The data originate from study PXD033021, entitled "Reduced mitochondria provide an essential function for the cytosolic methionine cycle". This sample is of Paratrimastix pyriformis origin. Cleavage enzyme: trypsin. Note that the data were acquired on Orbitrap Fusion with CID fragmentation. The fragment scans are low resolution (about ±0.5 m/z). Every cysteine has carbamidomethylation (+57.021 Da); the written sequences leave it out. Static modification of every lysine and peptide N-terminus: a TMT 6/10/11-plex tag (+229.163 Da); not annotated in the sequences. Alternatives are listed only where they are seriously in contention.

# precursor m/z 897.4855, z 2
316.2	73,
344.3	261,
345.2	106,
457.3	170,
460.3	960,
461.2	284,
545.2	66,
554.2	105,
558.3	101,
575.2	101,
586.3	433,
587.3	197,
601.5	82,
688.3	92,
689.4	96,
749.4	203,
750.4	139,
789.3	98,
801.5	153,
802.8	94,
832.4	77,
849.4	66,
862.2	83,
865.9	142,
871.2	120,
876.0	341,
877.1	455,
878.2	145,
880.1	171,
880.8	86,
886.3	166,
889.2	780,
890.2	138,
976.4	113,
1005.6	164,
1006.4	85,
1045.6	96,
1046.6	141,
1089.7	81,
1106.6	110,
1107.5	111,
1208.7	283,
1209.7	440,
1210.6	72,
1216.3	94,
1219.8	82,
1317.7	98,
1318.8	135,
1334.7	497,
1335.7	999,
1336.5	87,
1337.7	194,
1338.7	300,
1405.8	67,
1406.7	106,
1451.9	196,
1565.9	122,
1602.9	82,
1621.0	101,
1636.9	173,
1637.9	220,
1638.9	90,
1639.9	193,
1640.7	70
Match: NLEYQQTLDALTR
ID confidence: high
Chemical formula: C75[13C]4H129N20[15N]O26; Precursor error: +2.4 ppm; Matched intensity: 44%; Cleavages seen: 10 of 12; Organism: Paratrimastix pyriformis; Observed mass: 1792.956 Da; Residues the ladder does not order: L11-R13
Peak labels:
a1+: 316.2
b1+: 344.3
b2+: 457.3
y4+: 460.3
y4+ 13C: 461.2
a3+ or y5-NH3+: 558.3
y5+: 575.2
b3+: 586.3
b3+ 13C: 587.3
y6+: 688.3
b4+: 749.4
y7+: 789.3
a5+: 849.4
b5+: 877.1
b5+ 13C: 878.2
b6+: 1005.6
y9+: 1045.6
b7+: 1106.6
y10+: 1208.7
b8+: 1219.8
b9-NH3+: 1317.7
b9+: 1334.7
y11+: 1337.7
b10+: 1405.8
b12-NH3+: 1602.9